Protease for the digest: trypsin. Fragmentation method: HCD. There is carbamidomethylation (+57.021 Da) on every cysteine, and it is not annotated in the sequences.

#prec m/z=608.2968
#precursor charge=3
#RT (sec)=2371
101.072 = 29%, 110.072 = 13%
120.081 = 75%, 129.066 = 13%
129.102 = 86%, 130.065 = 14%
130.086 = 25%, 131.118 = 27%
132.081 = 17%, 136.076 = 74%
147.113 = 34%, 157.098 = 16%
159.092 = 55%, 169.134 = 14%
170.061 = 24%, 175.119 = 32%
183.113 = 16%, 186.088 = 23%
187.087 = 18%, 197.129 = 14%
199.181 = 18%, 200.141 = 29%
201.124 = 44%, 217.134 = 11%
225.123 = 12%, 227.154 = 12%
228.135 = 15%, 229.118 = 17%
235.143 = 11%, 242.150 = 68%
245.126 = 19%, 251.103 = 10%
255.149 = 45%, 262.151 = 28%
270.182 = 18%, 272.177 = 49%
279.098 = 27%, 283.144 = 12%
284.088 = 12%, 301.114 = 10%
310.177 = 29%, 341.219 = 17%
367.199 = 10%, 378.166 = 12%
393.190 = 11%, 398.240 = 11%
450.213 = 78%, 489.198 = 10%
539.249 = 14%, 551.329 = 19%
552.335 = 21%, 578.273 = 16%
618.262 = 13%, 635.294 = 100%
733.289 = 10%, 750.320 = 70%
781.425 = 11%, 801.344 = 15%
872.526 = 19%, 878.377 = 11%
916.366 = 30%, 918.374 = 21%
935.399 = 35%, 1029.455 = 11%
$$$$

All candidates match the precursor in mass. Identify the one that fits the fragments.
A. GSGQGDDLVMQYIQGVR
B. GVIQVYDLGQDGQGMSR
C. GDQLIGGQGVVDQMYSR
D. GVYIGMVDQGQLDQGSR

GVIQVYDLGQDGQGMSR (B).

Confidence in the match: 0.99
Fragment annotation: y6 = 635.294, a2 = 129.102, y4 = 450.213, imm(Y) = 136.076, y7 = 750.320, y9 = 935.399, y1 = 175.119, imm(Q) = 101.072, y2 = 262.151, y9-NH3 = 918.374, y2-NH3 = 245.126, b3 = 270.182, internal VIQ = 341.219, y5 = 578.273, b2 = 157.098, y6-NH3 = 618.262, internal VYD = 378.166, b4 = 398.240, y3 = 393.190, y8 = 878.377, internal GQD = 301.114, y7-NH3 = 733.289